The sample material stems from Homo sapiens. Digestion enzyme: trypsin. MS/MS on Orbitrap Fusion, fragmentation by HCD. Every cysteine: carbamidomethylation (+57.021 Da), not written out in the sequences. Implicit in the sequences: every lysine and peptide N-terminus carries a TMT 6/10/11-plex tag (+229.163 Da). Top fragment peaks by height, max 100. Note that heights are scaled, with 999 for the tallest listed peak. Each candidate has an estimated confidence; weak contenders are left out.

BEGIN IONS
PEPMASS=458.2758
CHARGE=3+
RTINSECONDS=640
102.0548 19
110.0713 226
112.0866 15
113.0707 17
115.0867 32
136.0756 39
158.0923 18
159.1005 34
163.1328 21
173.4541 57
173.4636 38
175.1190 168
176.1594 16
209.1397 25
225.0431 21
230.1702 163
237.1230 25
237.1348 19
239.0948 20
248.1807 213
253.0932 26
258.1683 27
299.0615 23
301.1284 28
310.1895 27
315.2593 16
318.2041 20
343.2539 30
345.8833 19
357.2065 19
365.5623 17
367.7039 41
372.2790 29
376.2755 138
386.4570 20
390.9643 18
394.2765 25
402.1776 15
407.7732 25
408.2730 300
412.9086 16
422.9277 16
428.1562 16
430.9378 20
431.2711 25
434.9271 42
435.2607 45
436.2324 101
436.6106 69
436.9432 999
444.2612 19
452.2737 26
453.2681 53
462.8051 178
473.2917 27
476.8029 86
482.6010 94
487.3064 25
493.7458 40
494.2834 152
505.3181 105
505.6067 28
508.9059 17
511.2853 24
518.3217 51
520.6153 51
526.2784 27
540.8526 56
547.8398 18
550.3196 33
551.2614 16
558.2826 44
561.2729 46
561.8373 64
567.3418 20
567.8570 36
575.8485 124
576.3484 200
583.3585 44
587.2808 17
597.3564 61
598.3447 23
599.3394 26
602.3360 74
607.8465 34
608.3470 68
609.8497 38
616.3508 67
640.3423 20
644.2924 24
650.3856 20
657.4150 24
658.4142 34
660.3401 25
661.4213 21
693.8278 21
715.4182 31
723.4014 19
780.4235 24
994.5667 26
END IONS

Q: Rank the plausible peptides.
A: LKDHM(+15.99)VR
Confidence: 0.95

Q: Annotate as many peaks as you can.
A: 110.0713 [imm H] | 112.0866 [imm R-17] | 158.0923 [y_1-17] | 175.1190 [y_1] | 230.1702 [whole tag] | 315.2593 [a_1] | 343.2539 [b_1] | 408.2730 [b_3^2+] | 436.9432 [p-64^3+] | 452.2737 [p-18^3+] | 476.8029 [b_4^2+] | 494.2834 [y_4-64] | 550.3196 [b_5^2+] | 558.2826 [y_4]

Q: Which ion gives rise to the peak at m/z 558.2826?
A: The signal at m/z 558.2826 corresponds to y_4, namely the last 4 residues (HMVR), charge 1+.

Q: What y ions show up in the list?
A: y1 and y4.

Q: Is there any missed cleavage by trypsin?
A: The chain stayed uncut after K2, which makes 1.